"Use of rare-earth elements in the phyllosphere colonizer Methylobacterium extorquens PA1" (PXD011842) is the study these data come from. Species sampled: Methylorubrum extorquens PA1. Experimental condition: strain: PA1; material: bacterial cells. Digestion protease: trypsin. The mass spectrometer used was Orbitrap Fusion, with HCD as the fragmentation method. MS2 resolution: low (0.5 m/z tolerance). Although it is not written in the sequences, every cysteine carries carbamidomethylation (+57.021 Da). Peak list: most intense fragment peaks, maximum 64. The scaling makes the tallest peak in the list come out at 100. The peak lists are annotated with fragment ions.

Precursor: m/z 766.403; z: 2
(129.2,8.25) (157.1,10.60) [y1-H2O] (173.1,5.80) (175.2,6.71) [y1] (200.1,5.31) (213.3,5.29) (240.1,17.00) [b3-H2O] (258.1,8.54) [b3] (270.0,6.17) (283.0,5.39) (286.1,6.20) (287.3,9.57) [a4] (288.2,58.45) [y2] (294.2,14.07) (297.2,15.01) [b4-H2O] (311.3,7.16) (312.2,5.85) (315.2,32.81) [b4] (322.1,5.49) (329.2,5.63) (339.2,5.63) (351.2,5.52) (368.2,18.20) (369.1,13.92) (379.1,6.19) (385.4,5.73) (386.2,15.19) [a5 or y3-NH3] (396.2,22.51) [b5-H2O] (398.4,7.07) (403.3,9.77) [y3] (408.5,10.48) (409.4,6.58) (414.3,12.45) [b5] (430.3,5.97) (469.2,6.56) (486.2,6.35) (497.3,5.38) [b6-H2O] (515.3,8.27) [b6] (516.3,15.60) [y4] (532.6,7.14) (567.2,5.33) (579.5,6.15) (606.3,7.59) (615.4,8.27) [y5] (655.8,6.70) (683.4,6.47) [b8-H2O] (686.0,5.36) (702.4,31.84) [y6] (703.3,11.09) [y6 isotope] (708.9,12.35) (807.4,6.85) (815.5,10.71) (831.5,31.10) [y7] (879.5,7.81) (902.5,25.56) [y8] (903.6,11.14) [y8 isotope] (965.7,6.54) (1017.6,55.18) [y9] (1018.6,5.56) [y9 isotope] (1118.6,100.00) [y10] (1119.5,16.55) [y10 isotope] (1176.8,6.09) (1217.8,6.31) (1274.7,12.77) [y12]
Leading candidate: GSLGVTDAESVLDLR (secure)
Modified residues: none
Bonds covered: 12 of 14
Precursor neutral mass: 1530.791 Da